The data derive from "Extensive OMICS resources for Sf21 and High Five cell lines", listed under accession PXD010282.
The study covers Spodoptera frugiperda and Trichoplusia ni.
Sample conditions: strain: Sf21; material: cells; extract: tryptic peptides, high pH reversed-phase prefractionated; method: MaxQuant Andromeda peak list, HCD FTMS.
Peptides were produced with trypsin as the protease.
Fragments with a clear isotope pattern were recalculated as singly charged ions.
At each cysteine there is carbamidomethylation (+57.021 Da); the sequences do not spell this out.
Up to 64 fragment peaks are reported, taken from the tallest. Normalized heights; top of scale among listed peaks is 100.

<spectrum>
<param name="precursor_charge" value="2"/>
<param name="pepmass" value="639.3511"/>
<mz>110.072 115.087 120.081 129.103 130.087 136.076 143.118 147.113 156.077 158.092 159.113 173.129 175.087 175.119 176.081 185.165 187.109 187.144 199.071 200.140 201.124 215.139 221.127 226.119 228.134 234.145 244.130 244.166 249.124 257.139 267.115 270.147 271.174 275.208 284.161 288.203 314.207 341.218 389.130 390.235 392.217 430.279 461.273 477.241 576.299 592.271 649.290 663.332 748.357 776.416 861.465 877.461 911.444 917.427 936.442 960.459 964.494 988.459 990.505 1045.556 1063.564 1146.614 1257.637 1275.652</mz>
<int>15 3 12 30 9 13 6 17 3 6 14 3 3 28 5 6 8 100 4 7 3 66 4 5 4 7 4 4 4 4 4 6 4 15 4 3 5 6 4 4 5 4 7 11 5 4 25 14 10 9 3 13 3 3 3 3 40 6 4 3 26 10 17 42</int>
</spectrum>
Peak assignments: 147.113 [y1], 275.208 [y2], 390.235 [y3], 461.273 [y4], 576.299 [y5], 663.332 [y6], 776.416 [y7], 877.461 [y8], 964.494 [y9], 1063.564 [y10], 215.139 [b2], 314.207 [b3], 129.103 [y1-H2O], 130.087 [y1-NH3], 1045.556 [y10-H2O], 187.144 [a2], 159.113 [int(VS-CO)], 173.129 [int(LS-CO)], 187.109 [int(VS)], 201.124 [int(LS)], 244.130 [int(DK)], 389.130 [int(SDAD)]
ID: TLVSTLSDADKK
Confidence: 99%
Could also be: none close
Chemical formula: C54H96N14O21
Monoisotopic mass: 1276.6874 Da
Intensity explained: 55%
Backbone bonds with an ion: 10 of 11
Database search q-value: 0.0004
Organism: Spodoptera frugiperda
Precursor neutral mass: 1276.688 Da